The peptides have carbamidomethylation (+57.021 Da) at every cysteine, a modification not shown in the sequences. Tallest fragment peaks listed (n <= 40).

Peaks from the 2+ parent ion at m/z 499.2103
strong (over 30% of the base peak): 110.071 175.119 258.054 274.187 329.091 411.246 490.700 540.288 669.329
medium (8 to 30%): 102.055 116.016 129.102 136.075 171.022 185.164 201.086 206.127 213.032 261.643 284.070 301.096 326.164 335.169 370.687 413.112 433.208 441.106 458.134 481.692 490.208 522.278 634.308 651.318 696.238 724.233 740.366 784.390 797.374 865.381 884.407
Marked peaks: {"y1 +R": 175.12, "y2 +V": 274.19, "y3 +H": 411.25, "y4 +E": 540.29, "y5 +E": 669.33, "y5++": 335.17, "y6 +A": 740.37, "y6++": 370.69, "b2 +CN[Ammonia-loss]": 258.05, "b3 +A": 329.09, "b4 +E": 458.13, "b6 +EH": 724.23, "y4-H2O": 522.28, "y4-H2O++": 261.64, "y5-H2O": 651.32, "y5-H2O++": 326.16, "b4-NH3": 441.11, "a3": 301.10, "a6": 696.24, "precursor-H2O++": 490.21, "precursor-NH3++": 490.70, "int AE": 201.09, "imm. E": 102.06, "imm. H": 110.07}
Rank 1: CN[Ammonia-loss]AEEHVR (good, 90%)
Mods: ammonia loss on N2
Monoisotopic mass: 996.4083 Da
Mass error: -2.3 ppm
Bonds covered: 6 of 7
Protein match: Lysosome-associated membrane glycoprotein 1 (LAMP1, P11279)
Protein positions: 338-345
Precursor neutral mass: 996.406 Da
Residues whose order the peaks leave open: C1-N2

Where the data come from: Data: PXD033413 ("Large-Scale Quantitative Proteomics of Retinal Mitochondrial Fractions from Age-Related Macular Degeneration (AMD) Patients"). The material is from Homo sapiens. Recorded for this sample: material: retinal pigment epithelium, organelle-enriched fraction; clinical group: no AMD (Minnesota Grading System stage 1). Digest: trypsin. Source instrument: Orbitrap Fusion Lumos.